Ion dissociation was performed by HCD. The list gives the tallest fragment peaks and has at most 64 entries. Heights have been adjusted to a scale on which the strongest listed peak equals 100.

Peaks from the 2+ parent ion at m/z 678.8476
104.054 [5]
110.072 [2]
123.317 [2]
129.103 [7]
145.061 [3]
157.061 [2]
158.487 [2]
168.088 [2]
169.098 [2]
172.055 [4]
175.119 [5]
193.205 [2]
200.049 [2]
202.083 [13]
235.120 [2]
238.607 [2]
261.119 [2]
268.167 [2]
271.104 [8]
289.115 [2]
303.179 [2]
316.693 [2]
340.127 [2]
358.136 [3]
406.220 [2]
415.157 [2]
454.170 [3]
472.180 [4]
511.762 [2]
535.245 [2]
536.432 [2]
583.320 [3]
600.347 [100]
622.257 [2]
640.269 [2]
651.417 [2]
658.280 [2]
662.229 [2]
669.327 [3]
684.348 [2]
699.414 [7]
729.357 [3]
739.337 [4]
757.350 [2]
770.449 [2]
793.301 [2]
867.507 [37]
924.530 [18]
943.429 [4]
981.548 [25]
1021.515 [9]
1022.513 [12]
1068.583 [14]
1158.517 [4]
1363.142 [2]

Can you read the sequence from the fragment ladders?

The precursor ion (m/z 678.8476, charge 2+) has a neutral mass of 1355.681 Da.

The y series goes from the C-terminus, and its starting value is water plus a proton (19.018):
y1 175.119: +156.101 = R
y2 303.179: +128.060 = Q
y(n) 600.347: +297.168 = unidentified residues
y(n) 699.414: +99.067 = V
y(n) 770.449: +71.035 = A
y(n) 867.507: +97.058 = P
y(n) 924.530: +57.023 = G
y(n) 981.548: +57.018 = G
y(n) 1068.583: +87.035 = S
Intact peptide (MH+) less the final y ion: 288.10 = a gap (could be C(+57.02) + Q, in either order)

b ions: N-terminus first, starting mass one proton (1.007):
b2 145.061: +144.054 = a gap (could be G + S, in either order)
b3 202.083: +57.022 = G
b4 289.115: +87.032 = S
b(n) 658.280: +369.165 = unidentified residues
b(n) 757.350: +99.070 = V

Partial sequence: [144.054]GSSGGPAV[297.168]QR.

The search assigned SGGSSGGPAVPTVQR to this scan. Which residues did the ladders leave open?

- SG: calculated 144.053, observed 144.054
- PTV: calculated 297.169, observed 297.168
The whole peptide comes to 1355.679 Da, against 1355.681 measured.

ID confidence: confident
Annotated peaks:
175.119,y1
303.179,y2
600.347,y5
699.414,y6
770.449,y7
867.507,y8
924.530,y9
981.548,y10
1068.583,y11
145.061,b2
202.083,b3
289.115,b4
658.280,b9
757.350,b10
583.320,y5-NH3
271.104,b4-H2O
358.136,b5-H2O
415.157,b6-H2O
472.180,b7-H2O
640.269,b9-H2O
739.337,b10-H2O
261.119,a4
729.357,a10
169.098,int. PA
268.167,int. PAV